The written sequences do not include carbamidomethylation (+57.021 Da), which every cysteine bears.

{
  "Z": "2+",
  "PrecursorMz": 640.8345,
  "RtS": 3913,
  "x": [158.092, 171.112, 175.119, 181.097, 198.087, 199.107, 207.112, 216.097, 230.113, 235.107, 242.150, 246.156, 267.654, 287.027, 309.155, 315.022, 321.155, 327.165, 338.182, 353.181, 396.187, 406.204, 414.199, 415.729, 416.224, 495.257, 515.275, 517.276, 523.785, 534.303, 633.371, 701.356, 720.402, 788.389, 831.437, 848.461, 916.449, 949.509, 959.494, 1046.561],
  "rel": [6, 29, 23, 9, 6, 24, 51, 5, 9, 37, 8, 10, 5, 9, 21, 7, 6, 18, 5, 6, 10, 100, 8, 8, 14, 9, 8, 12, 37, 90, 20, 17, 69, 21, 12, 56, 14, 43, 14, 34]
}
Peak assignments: {"y1 +R": 175.12, "y2 +Y": 338.18, "y4 +PV": 534.30, "y5 +V": 633.37, "y6 +S": 720.40, "y7 +Q": 848.46, "y8 +T": 949.51, "y9 +P": 1046.56, "y9^2": 523.79, "b2 +YA": 235.11, "y1-17": 158.09, "y2-17": 321.16, "y4-17": 517.28, "y7-17": 831.44, "y7-18^2": 415.73, "y7-17^2": 416.22, "y9-17^2": 515.28, "a2": 207.11, "internal-PT-28": 171.11, "internal-PT-18": 181.10, "internal-QS-18": 198.09, "internal-PT": 199.11, "internal-QS": 216.10, "internal-TQ": 230.11, "internal-PTQ-18": 309.16, "internal-PTQ": 327.17, "internal-PTQS": 414.20}
Call: YAPTQSVPVYR
Confidence in the match: 99%
Elemental formula: C59H89N15O17; Calculated monoisotopic mass: 1279.6561 Da; Precursor mass error: -1.3 ppm; Bonds covered: 8 of 10; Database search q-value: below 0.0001; Observed mass: 1279.654 Da

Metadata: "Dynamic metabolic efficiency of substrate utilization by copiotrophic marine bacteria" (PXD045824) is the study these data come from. Organisms in this study: Alteromonas macleodii and Ruegeria pomeroyi DSS-3. Protein extracts, tryptic digest; trap and C18 Reprosil-Gold nanoLC column, 190 min formic acid/acetonitrile gradient; Orbitrap Fusion, orbitrap MS1 at 240000 resolution, data-dependent ion-trap MS/MS, label-free. The sample: strain: DSS-3; material: cells; medium: acetate. The enzyme used for digestion was trypsin. Instrument = Orbitrap Fusion.